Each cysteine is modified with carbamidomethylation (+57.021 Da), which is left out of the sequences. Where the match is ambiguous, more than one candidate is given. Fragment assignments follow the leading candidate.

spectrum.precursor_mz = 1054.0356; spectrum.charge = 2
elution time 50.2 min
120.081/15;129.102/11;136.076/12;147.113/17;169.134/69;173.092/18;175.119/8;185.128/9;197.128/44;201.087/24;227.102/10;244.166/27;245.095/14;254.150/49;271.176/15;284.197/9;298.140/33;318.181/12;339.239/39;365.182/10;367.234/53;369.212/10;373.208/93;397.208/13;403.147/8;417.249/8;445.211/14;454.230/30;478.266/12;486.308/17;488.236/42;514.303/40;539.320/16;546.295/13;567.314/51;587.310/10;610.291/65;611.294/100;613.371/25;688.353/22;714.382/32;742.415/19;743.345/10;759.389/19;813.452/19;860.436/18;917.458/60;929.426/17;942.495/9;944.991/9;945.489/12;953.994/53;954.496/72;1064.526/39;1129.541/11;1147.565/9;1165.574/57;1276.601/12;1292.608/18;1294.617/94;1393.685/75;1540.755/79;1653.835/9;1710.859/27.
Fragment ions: 147.113 -> y1, 373.208 -> y3, 488.236 -> y4, 688.353 -> y6, 759.389 -> y7, 860.436 -> y8, 917.458 -> y9, 1064.526 -> y10, 1165.574 -> y11, 1294.617 -> y12, 1393.685 -> y13, 1540.755 -> y14, 1653.835 -> y15, 1710.859 -> y16, 953.994 -> y18++, 201.087 -> b2, 298.140 -> b3, 397.208 -> b4, 454.230 -> b5, 567.314 -> b6, 714.382 -> b7, 813.452 -> b8, 942.495 -> b9, 129.102 -> y1-H2O, 1147.565 -> y11-H2O, 1276.601 -> y12-H2O, 944.991 -> y18-H2O++, 945.489 -> y18-NH3++, 173.092 -> a2, 369.212 -> a4, 539.320 -> a6, 169.134 -> internal PV-CO, 197.128 -> internal PV, 227.102 -> internal EP, 254.150 -> internal PVG, 318.181 -> internal GLF, 367.234 -> internal PVGL, 417.249 -> internal VGLF, 514.303 -> internal PVGLF, 613.371 -> internal PVGLFV, 120.081 -> immonium F, 954.496 -> y18++ 13C
Top hit: AEPVGLFVETFGTATVDPEK
Estimated confidence: near certain, 99%
Modifications: none
Elemental formula: C96H147N21O32
Matched intensity: 75%
Cleavages seen: 16 of 19
Source protein: S-adenosylmethionine synthase (metK, A0ABY3GWR6)
Residues: 328-347
Observed mass: 2106.057 Da

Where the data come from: Proteins were cut into peptides with trypsin. Fragmentation was carried out by HCD, with Orbitrap Exploris 480 as the instrument.